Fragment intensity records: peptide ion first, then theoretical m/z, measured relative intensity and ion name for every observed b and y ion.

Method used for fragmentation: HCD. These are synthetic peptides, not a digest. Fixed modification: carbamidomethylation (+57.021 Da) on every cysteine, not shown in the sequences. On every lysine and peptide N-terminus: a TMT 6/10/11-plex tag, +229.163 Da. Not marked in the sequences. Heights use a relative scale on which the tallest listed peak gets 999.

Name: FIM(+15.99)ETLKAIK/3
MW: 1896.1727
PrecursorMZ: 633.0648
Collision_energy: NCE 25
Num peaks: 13
376.276 421 y1
377.239 421 b1
459.331 438 y4²⁺
489.360 368 y2
490.323 193 b2
560.397 421 y3
566.397 999 y6²⁺
669.399 701 b7²⁺
704.436 491 y8²⁺
704.917 579 b8²⁺
760.978 736 y9²⁺
761.459 999 b9²⁺
766.401 421 b4

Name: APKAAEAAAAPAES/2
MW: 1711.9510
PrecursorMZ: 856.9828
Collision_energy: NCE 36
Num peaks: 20
235.092 80 y2
301.207 180 b1
306.130 60 y3
403.182 529 y4
474.219 80 y5
549.340 310 b7²⁺
584.858 729 b8²⁺
620.377 999 b9²⁺
655.895 679 b10²⁺
704.422 20 b11²⁺
739.940 50 b12²⁺
755.518 20 b3
804.461 30 b13²⁺
826.555 20 b4
897.592 20 b5
1026.635 40 b6
1097.672 40 b7
1168.709 50 b8
1239.746 70 b9
1310.783 40 b10

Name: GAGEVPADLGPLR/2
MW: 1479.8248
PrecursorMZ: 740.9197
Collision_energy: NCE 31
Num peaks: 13
175.119 20 y1
358.229 10 b2
544.293 40 b4
555.361 170 y5
643.361 50 b5
740.414 130 b6
741.425 999 y7
838.478 30 y8
926.478 130 b8
937.547 20 y9
1039.562 10 b9
1096.584 20 b10
1123.611 10 y11

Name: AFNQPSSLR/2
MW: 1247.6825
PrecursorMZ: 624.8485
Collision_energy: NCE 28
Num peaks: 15
175.119 999 y1
288.203 100 y2
301.207 679 b1
375.235 60 y3
448.276 200 b2
462.267 10 y4
559.320 350 y5
562.319 270 b3
687.378 90 y6
690.377 609 b4
801.421 130 y7
874.462 80 b6
948.490 230 y8
961.494 140 b7
1074.578 150 b8

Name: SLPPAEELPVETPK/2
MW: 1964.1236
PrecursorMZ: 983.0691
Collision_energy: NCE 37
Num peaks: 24
317.202 929 b1
376.276 220 y1
430.286 759 b2
473.328 999 y2
527.339 80 b3
574.376 260 y3
695.429 60 b5
703.419 170 y4
768.430 180 y12²⁺
802.487 40 y5
824.472 100 b6
899.540 569 y6
953.514 220 b7
1012.624 80 y7
1066.598 140 b8
1141.667 30 y8
1163.651 10 b9
1262.719 20 b10
1270.709 20 y9
1341.746 20 y10
1391.762 20 b11
1438.799 40 y11
1492.810 20 b12
1535.852 90 y12

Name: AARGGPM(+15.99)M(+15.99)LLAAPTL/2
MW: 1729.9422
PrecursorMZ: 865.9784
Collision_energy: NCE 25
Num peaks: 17
233.150 50 y2
301.207 20 b1
330.202 619 y3
401.239 140 y4
472.277 10 y5
528.346 20 b3
585.361 10 y6
630.344 170 b10²⁺
642.388 10 b5
665.862 370 b11²⁺
701.381 999 b12²⁺
749.907 30 b13²⁺
800.431 140 b14²⁺
1146.590 10 y11
1259.680 30 b10
1330.717 70 b11
1401.754 170 b12

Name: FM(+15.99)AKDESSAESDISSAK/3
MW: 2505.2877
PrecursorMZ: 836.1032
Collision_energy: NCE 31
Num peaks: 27
376.276 370 y1
377.239 111 b1
447.313 197 y2
476.788 49 b4²⁺
534.302 481 b5²⁺
598.823 234 b6²⁺
621.377 679 y4
642.339 111 b7²⁺
685.855 210 b8²⁺
721.374 185 b9²⁺
734.461 579 y5
785.895 567 b10²⁺
829.411 259 b11²⁺
849.488 197 y6
886.924 999 b12²⁺
936.520 407 y7
943.466 432 b13²⁺
956.499 74 y14²⁺
986.982 222 b14²⁺
992.018 99 y15²⁺
1030.498 74 b15²⁺
1065.562 271 y8
1066.017 173 b16²⁺
1136.600 123 y9
1223.632 74 y10
1310.664 160 y11
1439.706 234 y12

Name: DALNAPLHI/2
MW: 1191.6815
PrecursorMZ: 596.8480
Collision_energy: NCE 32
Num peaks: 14
269.161 999 y2
345.197 60 b1
382.245 40 y3
416.234 70 b2
479.298 180 y4
529.318 110 b3
531.301 559 b8²⁺
550.335 50 y5
643.361 350 b4
664.378 10 y6
714.398 789 b5
811.451 150 b6
848.499 20 y8
924.535 919 b7

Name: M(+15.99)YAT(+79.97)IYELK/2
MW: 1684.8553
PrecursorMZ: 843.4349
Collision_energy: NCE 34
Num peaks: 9
376.276 999 y1
377.206 460 b1
489.360 889 y2
540.269 200 b2
611.306 220 b3
618.402 380 y3
655.336 200 y8²⁺
781.466 899 y4
894.550 689 y5

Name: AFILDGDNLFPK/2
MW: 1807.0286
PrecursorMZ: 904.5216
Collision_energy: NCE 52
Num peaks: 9
301.207 999 b1
376.276 150 y1
448.276 679 b2
473.328 200 y2
561.360 190 b3
674.444 40 b4
789.471 60 b5
846.492 10 b6
961.519 40 b7

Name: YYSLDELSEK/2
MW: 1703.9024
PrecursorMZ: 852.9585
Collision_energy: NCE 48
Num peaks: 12
376.276 430 y1
393.234 999 b1
505.318 100 y2
556.297 330 b2
592.350 140 y3
643.329 220 b3
705.434 50 y4
756.413 30 b4
834.477 30 y5
871.440 260 b5
949.504 20 y6
1000.482 70 b6

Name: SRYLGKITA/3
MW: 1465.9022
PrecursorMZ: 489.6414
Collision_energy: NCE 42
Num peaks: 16
191.103 895 y2
237.155 999 b2²⁺
317.202 229 b1
318.687 125 b3²⁺
375.229 42 b4²⁺
403.740 146 b5²⁺
473.303 187 b2
575.861 146 y8²⁺
582.369 146 b6²⁺
636.367 62 b3
661.445 125 y4
718.466 603 y5
749.451 62 b4
806.472 978 b5
831.550 208 y6
994.613 125 y7

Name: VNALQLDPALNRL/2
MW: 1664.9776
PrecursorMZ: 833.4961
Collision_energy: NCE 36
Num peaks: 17
288.203 20 y2
329.239 190 b1
402.246 20 y3
443.282 140 b2
514.319 170 b3
515.330 30 y4
627.403 130 b4
683.420 999 y6
755.461 100 b5
798.447 10 y7
868.545 30 b6
983.572 290 b7
1039.589 20 y9
1151.662 10 b9
1152.674 20 y10
1223.711 10 y11
1337.754 20 y12